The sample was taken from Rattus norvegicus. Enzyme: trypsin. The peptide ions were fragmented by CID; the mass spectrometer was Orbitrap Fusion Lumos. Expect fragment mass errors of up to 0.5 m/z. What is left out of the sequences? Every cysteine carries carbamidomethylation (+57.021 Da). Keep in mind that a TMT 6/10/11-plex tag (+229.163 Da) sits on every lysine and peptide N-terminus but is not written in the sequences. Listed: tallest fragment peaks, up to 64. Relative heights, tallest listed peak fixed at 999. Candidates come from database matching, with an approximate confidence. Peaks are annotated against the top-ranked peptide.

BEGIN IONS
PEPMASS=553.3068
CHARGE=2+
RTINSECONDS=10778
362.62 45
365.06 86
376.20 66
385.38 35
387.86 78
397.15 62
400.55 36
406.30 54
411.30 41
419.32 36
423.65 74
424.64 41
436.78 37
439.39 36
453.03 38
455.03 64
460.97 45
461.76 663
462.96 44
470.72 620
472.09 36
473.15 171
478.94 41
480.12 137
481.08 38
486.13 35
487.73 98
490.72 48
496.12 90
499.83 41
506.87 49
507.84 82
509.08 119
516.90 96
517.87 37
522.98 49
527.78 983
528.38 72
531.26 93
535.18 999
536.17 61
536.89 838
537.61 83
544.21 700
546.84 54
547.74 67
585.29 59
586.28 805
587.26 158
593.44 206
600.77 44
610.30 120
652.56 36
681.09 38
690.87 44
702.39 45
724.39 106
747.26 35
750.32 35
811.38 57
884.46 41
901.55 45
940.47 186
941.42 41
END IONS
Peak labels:
496.12 → y4+
544.21 → prec-H2O++
610.30 → b4+
724.39 → b5+
811.38 → b6+
940.47 → b7+
941.42 → b7+ 13C
Leading candidate: GPLINSEF [possible, 60%]
Measured neutral mass: 1104.599 Da